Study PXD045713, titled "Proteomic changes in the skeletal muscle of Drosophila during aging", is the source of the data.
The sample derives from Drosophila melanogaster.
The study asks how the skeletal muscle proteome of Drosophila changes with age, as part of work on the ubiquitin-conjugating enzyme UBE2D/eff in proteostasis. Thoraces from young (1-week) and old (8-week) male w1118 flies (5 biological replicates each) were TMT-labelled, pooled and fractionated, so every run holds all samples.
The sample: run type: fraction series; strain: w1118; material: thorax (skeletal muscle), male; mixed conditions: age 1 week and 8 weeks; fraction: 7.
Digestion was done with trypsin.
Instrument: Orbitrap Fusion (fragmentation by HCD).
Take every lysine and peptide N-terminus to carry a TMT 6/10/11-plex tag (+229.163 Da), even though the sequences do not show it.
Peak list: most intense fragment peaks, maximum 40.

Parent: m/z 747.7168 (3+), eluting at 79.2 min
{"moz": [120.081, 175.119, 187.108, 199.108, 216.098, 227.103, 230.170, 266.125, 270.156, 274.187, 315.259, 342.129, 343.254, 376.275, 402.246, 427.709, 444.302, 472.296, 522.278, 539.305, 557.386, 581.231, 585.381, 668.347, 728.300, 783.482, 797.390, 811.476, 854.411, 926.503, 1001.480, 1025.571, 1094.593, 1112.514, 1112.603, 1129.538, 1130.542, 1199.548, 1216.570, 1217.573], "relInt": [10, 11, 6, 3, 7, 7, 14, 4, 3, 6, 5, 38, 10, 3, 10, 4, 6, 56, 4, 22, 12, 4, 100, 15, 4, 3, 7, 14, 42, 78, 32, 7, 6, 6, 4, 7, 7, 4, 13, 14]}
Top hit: LELPEDVSQFGEEHQVR (confident, 99%)
Mods: only the fixed ones
Elemental formula: C95[13C]4H154N25[15N]O33
Calculated mass: 2240.1276 Da
Precursor error: +0.4 ppm
Bond coverage: 15 of 16
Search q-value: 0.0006
From protein: Alpha-methylacyl-CoA racemase, isoform A (Amacr, Q9VIK0)
Position in protein: 247-263
Precursor neutral mass: 2240.129 Da
Labelled peaks: 585.38: b3, 926.50: b6, 472.30: b2, 854.41: y7, 342.13: PED internal, 1001.48: y8, 539.31: y4, 668.35: y5, 1217.57: y10 13C, 811.48: b5, 230.17: intact tag, 1216.57: y10, 557.39: a3, 175.12: y1, 343.25: b1, 402.25: y3, 120.08: Imm-F, 227.10: PE internal, 1130.54: y9 13C, 1025.57: b7, 216.10: SQ internal, 1129.54: y9, 797.39: y6, 187.11: VS internal, 1112.51: y9-17, 274.19: y2, 1094.59: b8-18, 444.30: a2, 315.26: a1, 1112.60: b8, 266.13: HQ internal, 427.71: y7^2, 522.28: y4-17, 1199.55: y10-17, 270.16: y4^2, 783.48: a5, 199.11: PE-28 internal